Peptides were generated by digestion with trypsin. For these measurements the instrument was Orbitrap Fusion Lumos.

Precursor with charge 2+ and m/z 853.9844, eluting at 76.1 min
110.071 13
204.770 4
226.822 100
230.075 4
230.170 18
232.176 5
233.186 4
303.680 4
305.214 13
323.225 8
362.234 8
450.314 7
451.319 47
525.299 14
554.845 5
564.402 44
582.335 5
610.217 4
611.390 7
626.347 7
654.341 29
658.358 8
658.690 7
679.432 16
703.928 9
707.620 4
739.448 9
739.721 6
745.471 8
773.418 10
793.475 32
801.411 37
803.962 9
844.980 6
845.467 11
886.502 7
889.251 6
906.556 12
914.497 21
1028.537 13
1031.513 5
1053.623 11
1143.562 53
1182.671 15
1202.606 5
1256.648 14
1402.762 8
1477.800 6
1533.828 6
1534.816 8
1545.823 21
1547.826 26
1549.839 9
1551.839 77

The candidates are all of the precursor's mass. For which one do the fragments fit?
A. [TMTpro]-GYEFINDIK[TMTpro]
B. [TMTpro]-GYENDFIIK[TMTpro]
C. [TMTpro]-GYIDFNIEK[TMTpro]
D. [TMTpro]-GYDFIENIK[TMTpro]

(A)
Match counts for b and y ions: 15 for A, 9 for B, 5 for C and 7 for D.

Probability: 99%
What each peak is: b7 (1143.56); y1 (451.32); y2 (564.40); b4 (801.41); y4 (793.48); b3 (654.34); b5 (914.50); y3 (679.43); y7 (1182.67); b8 (1256.65); b2 (525.30); b6 (1028.54); tag ion (305.21); y5 (906.56); parent-NH3++ (845.47); y6 (1053.62); a4 (773.42); b1 (362.23); a5 (886.50); a3 (626.35); parent-H2O++ (844.98); int ND (230.08)